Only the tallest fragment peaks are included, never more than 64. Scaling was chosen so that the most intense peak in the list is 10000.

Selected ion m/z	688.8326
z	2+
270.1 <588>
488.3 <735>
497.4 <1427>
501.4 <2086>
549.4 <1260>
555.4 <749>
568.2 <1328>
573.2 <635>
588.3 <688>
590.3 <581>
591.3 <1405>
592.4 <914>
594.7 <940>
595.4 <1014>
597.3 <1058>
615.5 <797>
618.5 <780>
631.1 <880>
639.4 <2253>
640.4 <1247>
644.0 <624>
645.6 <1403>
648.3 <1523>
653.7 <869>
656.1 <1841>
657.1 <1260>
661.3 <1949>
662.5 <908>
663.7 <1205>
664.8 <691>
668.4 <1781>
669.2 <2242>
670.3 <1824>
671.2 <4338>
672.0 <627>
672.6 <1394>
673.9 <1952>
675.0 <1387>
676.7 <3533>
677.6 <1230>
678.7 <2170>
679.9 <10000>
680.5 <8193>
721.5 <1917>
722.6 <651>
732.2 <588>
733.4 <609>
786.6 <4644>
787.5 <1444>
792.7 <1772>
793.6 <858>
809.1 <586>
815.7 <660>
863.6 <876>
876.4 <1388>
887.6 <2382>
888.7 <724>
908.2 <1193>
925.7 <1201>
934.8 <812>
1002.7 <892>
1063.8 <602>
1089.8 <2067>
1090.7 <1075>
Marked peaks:
| m/z | ion |
|---|---|
| 679.9 | parent-H2O²⁺ |
| 786.6 | y8 |
| 887.6 | y9 |
| 501.4 | y5 |
| 1089.8 | y11 |
| 787.5 | y8 M+1 |
| 591.3 | b6 |
| 876.4 | b9 |
| 1090.7 | y11 M+1 |
| 1002.7 | y10 |
| 888.7 | y9 M+1 |
| 588.3 | y6 |
| 573.2 | b6-H2O |
| 270.1 | b3-H2O |
Peptide: TSVSDTPTSPGEAK
Chance of being right: 99%
Runners-up: n/a
Calculated mass: 1375.6467 Da
Intensity explained: 30%
Bond coverage: 6 of 13
Protein: FK506-binding protein (SELMODRAFT_428238, D8T268)
Position in protein: 215-228
Precursor neutral mass: 1375.651 Da
Order not fixed by the main ion series: T1-V3, P7-T8, P10-K14

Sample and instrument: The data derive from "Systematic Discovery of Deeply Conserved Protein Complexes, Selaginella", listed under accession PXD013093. Species: Selaginella moellendorffii. The sample: run type: fraction series; material: green tissue; extract: native protein extract, size exclusion chromatography; fraction: SEC fraction 06. Proteins were proteolysed with trypsin. Measurements were performed with Orbitrap Fusion Lumos as the instrument. Fragment tolerance: 0.5 m/z.